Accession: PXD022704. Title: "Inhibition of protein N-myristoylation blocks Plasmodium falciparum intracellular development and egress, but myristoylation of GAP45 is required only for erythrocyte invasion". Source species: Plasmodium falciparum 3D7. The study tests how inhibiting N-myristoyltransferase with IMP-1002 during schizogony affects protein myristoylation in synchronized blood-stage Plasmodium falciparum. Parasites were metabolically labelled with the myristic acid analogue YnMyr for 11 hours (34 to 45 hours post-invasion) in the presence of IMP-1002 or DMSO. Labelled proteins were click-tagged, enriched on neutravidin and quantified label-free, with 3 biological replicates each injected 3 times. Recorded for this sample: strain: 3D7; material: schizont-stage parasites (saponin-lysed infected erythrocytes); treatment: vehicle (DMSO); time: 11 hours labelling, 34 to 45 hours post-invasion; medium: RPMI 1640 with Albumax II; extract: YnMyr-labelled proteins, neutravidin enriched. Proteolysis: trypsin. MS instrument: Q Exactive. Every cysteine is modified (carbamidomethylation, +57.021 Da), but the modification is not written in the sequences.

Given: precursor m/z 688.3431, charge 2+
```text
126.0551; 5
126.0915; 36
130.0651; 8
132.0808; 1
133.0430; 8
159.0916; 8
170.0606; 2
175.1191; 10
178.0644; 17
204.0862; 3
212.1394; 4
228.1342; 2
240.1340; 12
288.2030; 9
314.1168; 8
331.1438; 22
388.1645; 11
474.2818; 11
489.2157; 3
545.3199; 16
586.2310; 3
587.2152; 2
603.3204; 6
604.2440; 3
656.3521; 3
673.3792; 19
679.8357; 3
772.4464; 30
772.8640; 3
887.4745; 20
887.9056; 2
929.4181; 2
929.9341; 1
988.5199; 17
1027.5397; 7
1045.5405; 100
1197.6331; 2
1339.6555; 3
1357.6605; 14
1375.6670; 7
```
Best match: CK[Acetyl]GTDVQAWIR, good
Elemental formula: C59H94N18O18S
Monoisotopic mass: 1374.6714 Da
Mass error: +0.2 ppm
Bond coverage: 9 of 10
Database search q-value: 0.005
Protein: Lysozyme C (LYZ, P00698)
Position in protein: 133-143
Order taken from the database: C1-K2
Annotated peaks:
immonium K(ac)-NH3 126.09
a1 133.04
immonium W 159.09
y1 175.12
K[Acetyl]G internal 228.13
y2 288.20
b2-NH3 314.12
b2 331.14
b3 388.16
y3 474.28
b4 489.22
y4 545.32
b5-H2O 586.23
b5-NH3 587.22
b5 604.24
y5-NH3 656.35
y5 673.38
p-NH3^2+ 679.84
y6 772.45
y7 887.47
y8 988.52
y9-H2O 1027.54
y9 1045.54
y10-H2O 1197.63